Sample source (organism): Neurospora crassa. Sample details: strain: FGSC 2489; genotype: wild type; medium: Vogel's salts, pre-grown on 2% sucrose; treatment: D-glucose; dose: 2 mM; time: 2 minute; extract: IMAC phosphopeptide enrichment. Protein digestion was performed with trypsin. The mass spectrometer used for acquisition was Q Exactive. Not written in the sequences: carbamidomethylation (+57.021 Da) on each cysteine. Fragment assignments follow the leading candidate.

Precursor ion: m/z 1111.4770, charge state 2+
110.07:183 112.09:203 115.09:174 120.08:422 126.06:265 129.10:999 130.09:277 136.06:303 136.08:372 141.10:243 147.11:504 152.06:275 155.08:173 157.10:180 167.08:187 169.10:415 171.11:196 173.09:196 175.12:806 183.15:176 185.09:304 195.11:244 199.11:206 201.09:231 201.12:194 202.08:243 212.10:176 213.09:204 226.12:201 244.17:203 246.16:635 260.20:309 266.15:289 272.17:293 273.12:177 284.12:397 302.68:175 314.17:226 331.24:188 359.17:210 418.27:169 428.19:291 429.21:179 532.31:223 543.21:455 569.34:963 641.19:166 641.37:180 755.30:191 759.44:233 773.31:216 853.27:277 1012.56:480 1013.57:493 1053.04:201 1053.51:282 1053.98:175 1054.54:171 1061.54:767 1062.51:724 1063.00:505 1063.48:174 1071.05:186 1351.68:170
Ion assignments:
* 147.11 = y1
* 260.20 = y2
* 331.24 = y3
* 418.27 = y4
* 532.31 = y5
* 759.44 = y8
* 1351.68 = y13
* 359.17 = b3
* 641.19 = b5
* 129.10 = y1-H2O
* 130.09 = y1-NH3
* 428.19 = b4-H3PO4
* 543.21 = b5-H3PO4
* 773.31 = b7-H3PO4
* 853.27 = b7-H2O
* 273.12 = internal-NSA
* 112.09 = immonium R-NH3
* 136.08 = immonium Y
Putative IDs:
#1 SRDS(+79.97)DETPSNYMGGINSALK [75%]
#2 S(+79.97)RDSDETPSNYMGGINSALK [20%]
The peaks do not settle the modification site.
From protein: Vacuolar assembly protein (NCU05902, Q7S403)
Position in protein: 634-653